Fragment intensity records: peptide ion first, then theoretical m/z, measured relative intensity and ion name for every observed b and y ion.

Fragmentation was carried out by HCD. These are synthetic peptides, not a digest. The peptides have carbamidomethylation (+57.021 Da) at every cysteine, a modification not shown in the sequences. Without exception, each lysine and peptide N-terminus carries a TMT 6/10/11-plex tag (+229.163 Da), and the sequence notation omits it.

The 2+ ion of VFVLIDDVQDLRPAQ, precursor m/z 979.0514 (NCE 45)
147.08 21 y1+
218.11 18 y2+
315.17 43 y3+
329.24 100 b1+
471.27 7 y4+
476.31 89 b2+
575.38 48 b3+
584.35 83 y5+
688.46 27 b4+
699.38 4 y6+
801.54 6 b5+
916.57 3 b6+
926.51 10 y8+
1031.60 10 b7+
1041.53 10 y9+

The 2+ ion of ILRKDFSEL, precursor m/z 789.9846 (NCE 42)
132.10 3 y1+
343.25 100 b1+
456.34 20 b2+
485.35 6 b4++
542.87 86 b5++
612.44 18 b3+
616.40 6 b6++
618.86 3 y8++
659.92 6 b7++
724.44 11 b8++
967.53 8 y6+
1123.63 4 y7+
1236.71 7 y8+

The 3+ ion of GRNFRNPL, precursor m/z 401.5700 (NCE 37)
222.15 33 b2++
229.15 100 y2+
279.17 27 b3++
287.19 12 b1+
343.20 6 y3+
352.71 21 b4++
430.76 42 b5++
458.76 12 y7++
487.78 9 b6++
499.30 15 y4+
646.37 18 y5+
704.40 15 b4+
760.41 12 y6+

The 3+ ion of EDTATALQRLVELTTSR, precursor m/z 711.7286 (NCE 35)
175.12 81 y1+
262.15 12 y2+
359.21 24 b1+
363.20 8 y3+
464.25 18 y4+
474.24 70 b2+
537.82 8 y9++
575.29 19 b3+
577.33 55 y5+
601.85 6 y10++
608.33 33 b9++
646.32 31 b4+
658.39 6 y11++
664.87 12 b10++
693.91 8 y12++
706.37 100 y6+
714.41 22 b11++
744.43 6 y13++
747.37 41 b5+
778.93 90 b12++
779.95 47 y14++
805.44 52 y7+
818.41 81 b6+
830.47 81 y15++
835.47 34 b13++
885.99 24 b14++
887.99 29 y16++
918.53 63 y8+
931.49 43 b7+
936.52 13 b15++
980.03 31 b16++
1059.55 16 b8+

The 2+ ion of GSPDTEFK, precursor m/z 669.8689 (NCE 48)
287.19 100 b1+
374.22 94 b2+
376.28 69 y1+
523.34 51 y2+
586.30 85 b4+
652.39 12 y3+
687.35 13 b5+
753.43 24 y4+
816.39 17 b6+
868.46 3 y5+
963.46 4 b7+
965.51 8 y6+
1052.55 2 y7+

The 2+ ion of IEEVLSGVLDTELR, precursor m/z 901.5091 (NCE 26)
175.12 20 y1+
288.20 48 y2+
343.25 34 b1+
417.25 3 y3+
472.30 26 b2+
518.29 100 y4+
601.34 27 b3+
633.32 8 y5+
700.41 33 b4+
746.40 9 y6+
813.49 30 b5+
845.47 3 y7+
989.53 27 y9+
1056.61 18 b8+
1102.61 23 y10+
1201.68 16 y11+
1284.72 56 b10+
1330.72 15 y12+
1459.76 23 y13+
1514.82 20 b12+

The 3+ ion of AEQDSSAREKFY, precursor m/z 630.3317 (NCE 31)
182.08 1 y1+
301.21 4 b1+
329.15 2 y2+
430.25 7 b2+
521.80 1 y6++
537.77 4 b8++
558.31 4 b3+
565.31 2 y7++
602.29 2 b9++
608.83 100 y8++
666.34 2 y9++
673.34 64 b4+
686.41 8 y3+
730.37 8 y10++
760.37 6 b5+
794.89 8 y11++
815.45 9 y4+
847.40 4 b6+
918.44 2 b7+

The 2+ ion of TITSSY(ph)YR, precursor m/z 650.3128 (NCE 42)
175.12 100 y1+
331.22 68 b1+
338.18 14 y2+
444.30 34 b2+
545.35 25 b3+
581.21 5 y3+
632.38 25 b4+
668.24 8 y4+
719.41 35 b5+
755.28 15 y5+
856.32 26 y6+
962.44 7 b6+
969.41 16 y7+